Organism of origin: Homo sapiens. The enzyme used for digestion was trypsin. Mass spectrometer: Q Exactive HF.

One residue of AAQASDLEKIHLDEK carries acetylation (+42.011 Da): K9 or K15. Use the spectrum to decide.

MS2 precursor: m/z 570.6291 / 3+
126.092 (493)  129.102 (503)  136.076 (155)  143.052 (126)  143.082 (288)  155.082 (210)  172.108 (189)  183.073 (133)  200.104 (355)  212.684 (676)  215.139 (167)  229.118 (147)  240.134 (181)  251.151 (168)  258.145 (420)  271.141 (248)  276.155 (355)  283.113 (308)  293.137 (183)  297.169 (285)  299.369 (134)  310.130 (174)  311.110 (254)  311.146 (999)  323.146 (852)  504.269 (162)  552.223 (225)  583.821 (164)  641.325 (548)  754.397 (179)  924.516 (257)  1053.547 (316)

Site = K9; peptide = AAQASDLEK[+42.0106]IHLDEK. A fit to y2 at 276.155, y5 at 641.325 and y6 at 754.397 is obtained with K9 and not with K15.

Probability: 0.99
Annotation: 126.092 immonium K(ac)-NH3, 129.102 y1-H2O, 143.082 b2, 258.145 y2-H2O, 271.141 b3, 276.155 y2, 504.269 y4, 583.821 y9 2+, 641.325 y5, 754.397 y6, 924.516 y7, 1053.547 y8